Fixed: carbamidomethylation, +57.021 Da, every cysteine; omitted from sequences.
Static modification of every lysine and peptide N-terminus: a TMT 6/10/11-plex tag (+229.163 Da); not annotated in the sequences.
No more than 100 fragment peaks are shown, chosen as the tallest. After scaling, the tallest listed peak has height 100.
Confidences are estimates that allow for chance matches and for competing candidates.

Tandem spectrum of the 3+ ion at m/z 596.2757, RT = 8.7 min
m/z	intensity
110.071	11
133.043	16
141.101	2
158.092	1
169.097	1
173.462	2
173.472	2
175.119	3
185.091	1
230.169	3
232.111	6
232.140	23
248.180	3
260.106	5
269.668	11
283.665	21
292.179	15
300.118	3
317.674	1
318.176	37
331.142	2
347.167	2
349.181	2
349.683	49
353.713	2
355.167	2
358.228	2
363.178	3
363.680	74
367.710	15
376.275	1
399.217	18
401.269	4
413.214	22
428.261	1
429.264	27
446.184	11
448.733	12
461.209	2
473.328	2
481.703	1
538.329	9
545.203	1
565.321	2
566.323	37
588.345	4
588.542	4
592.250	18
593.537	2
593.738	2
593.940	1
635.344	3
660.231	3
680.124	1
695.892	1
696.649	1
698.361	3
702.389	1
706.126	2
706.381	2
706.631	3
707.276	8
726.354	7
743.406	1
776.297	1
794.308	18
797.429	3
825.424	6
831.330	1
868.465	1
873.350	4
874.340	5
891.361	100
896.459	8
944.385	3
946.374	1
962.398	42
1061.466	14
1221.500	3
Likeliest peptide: AGAHCVAPSDMNDGR
Reliability: 0.99
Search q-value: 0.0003; From protein: Delta-aminolevulinic acid dehydratase (CTHT_0051940, G0SDI8); Organism: Chaetomium thermophilum
Peak assignments: 891.361 = y_8 | 363.680 = b_5++ | 962.398 = y_9 | 566.323 = b_4 | 429.264 = b_3 | 232.140 = y_2 | 413.214 = b_6++ | 283.665 = b_4++ | 794.308 = y_7 | 592.250 = y_5 | 133.043 = imm(C(cam)) | 1061.466 = y_10 | 448.733 = b_7++ | 446.184 = y_8++ | 110.071 = imm(H) | 538.329 = a_4 | 896.459 = b_7 | 707.276 = y_6 | 726.354 = b_5 | 825.424 = b_6 | 232.111 = internal CV-CO | 874.340 = y_8-NH3 | 260.106 = internal CV | 873.350 = y_8-H2O | 401.269 = a_3 | 1221.500 = y_11 | 230.169 = intact tag | 660.231 = internal PSDMND | 797.429 = a_6 | 944.385 = y_9-H2O | 300.118 = internal PSD | 698.361 = a_5 | 175.119 = y_1 | 358.228 = b_2 | 461.209 = y_4 | 347.167 = y_3 | 141.101 = internal AP-CO | 331.142 = internal CVA | 868.465 = a_7 | 169.097 = internal AP | 481.703 = y_9++ | 185.091 = internal PS | 158.092 = y_1-NH3 | 545.203 = internal PSDMN | 776.297 = y_7-H2O

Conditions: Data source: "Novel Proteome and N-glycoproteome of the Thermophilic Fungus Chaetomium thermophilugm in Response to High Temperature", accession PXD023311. Species of origin: Thermochaetoides thermophila. Recorded for this sample: strain: CGMCC 3.17990; material: mycelium; medium: CCM medium; time: 3 days growth; temperature: 30, 50 and 55 °C mixed in one TMT set; fraction: 7. Enzymatic digestion was performed using trypsin. Note that the data were acquired on Q Exactive Plus with HCD fragmentation.